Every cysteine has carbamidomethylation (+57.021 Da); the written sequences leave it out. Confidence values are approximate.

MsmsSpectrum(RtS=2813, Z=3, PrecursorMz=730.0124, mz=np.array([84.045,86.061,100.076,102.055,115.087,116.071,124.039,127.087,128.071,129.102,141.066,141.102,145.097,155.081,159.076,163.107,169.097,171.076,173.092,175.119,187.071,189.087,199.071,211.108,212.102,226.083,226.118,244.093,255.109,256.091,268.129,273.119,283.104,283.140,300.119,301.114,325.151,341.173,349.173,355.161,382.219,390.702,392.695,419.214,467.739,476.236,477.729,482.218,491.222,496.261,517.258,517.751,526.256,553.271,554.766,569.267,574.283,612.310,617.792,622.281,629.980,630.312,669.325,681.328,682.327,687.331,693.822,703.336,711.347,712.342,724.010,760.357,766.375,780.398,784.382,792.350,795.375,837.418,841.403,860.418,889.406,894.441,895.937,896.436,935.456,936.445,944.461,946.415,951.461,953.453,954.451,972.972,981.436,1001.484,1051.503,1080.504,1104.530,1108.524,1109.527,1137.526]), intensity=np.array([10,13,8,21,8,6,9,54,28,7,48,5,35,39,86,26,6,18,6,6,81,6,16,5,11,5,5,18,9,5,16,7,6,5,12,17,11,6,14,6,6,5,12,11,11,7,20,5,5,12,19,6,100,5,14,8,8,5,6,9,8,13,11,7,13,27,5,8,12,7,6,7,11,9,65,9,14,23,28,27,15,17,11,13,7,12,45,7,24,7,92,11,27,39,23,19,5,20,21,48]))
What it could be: no peptide assigned
Precursor neutral mass: 2187.015 Da

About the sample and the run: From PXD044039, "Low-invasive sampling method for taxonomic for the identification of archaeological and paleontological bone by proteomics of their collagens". Sample conditions: material: bone. Proteins were proteolysed with trypsin. The instrument used was Q Exactive Plus.